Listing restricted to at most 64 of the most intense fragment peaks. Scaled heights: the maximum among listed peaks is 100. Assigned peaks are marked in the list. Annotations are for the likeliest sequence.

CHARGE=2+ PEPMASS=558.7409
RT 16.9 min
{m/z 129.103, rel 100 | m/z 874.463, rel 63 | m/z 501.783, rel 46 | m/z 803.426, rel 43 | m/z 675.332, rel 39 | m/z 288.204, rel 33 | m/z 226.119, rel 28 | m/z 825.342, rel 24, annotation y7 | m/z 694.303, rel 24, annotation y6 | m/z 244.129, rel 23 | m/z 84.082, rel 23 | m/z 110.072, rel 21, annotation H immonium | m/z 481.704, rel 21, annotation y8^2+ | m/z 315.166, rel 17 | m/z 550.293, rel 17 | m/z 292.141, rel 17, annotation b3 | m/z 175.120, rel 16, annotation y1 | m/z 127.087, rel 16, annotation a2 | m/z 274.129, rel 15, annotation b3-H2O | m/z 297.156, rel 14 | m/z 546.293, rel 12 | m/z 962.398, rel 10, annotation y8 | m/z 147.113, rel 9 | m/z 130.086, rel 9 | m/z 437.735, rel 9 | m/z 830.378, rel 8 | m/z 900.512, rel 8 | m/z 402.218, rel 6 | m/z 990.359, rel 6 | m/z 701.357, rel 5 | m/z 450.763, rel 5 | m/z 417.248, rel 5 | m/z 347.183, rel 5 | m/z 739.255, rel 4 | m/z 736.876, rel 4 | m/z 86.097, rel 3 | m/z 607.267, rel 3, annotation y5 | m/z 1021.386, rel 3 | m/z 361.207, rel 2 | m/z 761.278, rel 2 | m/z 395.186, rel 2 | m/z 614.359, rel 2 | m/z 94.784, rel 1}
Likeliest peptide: GPHMSESESR
Match confidence: near certain, 99%
Other candidates: none in contention
PTMs: none
Chemical formula: C43H69N15O18S
Error: +0.6 ppm
Bond coverage: 5 of 9
Source protein: Transcription termination factor 2 (Ttf2, Q5NC05)
Position in protein: 229-238
Species: Mus musculus
Measured neutral mass: 1115.467 Da
Residues the ladder does not order: G1-P2, E6-S9

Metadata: The sample is from Mus musculus. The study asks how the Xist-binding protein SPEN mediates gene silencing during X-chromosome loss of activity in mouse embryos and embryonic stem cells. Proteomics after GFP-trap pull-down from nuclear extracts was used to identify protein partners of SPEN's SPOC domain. Conditions of this sample: material: nuclear extract; extract: GFP-trap immunoprecipitate. The protein sample was treated with trypsin for digestion. Note that the data were acquired on Q Exactive HF-X with HCD fragmentation.